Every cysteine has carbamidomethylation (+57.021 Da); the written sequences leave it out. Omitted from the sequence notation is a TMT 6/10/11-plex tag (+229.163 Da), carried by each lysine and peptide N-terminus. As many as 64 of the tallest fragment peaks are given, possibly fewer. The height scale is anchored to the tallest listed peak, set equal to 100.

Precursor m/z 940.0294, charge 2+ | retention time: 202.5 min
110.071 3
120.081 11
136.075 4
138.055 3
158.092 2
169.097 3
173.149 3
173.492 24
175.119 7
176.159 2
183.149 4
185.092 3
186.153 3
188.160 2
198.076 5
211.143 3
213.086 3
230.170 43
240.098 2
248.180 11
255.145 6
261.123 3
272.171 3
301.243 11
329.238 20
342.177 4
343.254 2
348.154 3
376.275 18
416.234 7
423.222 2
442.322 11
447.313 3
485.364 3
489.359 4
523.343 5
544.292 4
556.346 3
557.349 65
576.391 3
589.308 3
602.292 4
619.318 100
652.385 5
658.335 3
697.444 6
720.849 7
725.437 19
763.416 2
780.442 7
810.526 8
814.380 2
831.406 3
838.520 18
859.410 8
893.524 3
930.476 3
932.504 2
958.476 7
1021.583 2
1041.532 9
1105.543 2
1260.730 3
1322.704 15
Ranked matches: {"VLDPAIPIPDPYSPR": "near certain"}
Elemental formula: C85[13C]4H140N19[15N]O24; Precursor error: -0.6 ppm; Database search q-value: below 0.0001; Residues the ladder does not order: P4-A5, P7-D10, P11-S13
Fragment assignments:
| m/z | ion |
|---|---|
| 619.318 | y5 |
| 557.349 | b3 |
| 230.170 | cleaved tag |
| 329.238 | b1 |
| 725.437 | b5 |
| 838.520 | b6 |
| 1322.704 | y12 |
| 442.322 | b2 |
| 301.243 | a1 |
| 1041.532 | y9 |
| 810.526 | a6 |
| 175.119 | y1 |
| 255.145 | y2-17 |
| 697.444 | a5 |
| 342.177 | y3-17 |
| 602.292 | y5-17 |
| 183.149 | IP-28 internal |
| 136.075 | immonium Y |
| 211.143 | IP internal |
| 1260.730 | b10 |
| 272.171 | y2 |
| 169.097 | PA internal |
| 213.086 | DP internal |
| 185.092 | SP internal |
| 348.154 | PYS internal |
| 261.123 | PY internal |
| 158.092 | y1-17 |
| 423.222 | PIPD internal |

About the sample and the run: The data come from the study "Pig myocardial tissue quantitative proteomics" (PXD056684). The sample was sourced from Sus scrofa domesticus. The sample: strain: Large White; material: myocardial tissue. enzyme=trypsin. These are HCD spectra acquired on Orbitrap Fusion.